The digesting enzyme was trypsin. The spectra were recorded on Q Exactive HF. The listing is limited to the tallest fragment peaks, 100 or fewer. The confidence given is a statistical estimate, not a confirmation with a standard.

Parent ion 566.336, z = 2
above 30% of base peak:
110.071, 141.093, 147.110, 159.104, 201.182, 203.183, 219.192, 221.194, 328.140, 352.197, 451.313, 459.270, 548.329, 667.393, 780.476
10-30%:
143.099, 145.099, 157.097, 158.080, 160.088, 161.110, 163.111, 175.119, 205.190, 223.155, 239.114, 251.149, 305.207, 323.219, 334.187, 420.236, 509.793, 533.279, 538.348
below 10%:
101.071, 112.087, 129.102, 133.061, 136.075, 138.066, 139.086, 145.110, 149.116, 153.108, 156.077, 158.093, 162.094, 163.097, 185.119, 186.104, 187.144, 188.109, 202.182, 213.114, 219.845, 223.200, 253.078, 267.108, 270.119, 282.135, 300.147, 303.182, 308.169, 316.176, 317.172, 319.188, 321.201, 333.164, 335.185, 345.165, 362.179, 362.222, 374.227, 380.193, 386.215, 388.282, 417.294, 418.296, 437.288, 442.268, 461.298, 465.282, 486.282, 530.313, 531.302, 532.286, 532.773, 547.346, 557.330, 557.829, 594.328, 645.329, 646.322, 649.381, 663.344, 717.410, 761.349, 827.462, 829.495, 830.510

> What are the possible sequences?
ITHIESK[+304.2054] [very strong, 99%]

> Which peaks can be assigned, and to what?
110.071 imm. H
187.144 a2
334.187 b3-18
352.197 b3
362.179 internal HIE-18
380.193 internal HIE
437.288 a4
451.313 y1
459.270 y5^2
465.282 b4
509.793 y6^2
538.348 y2
557.330 precursor-18^2
557.829 precursor-17^2
594.328 b5
649.381 y3-18
663.344 b6-18
667.393 y3
780.476 y4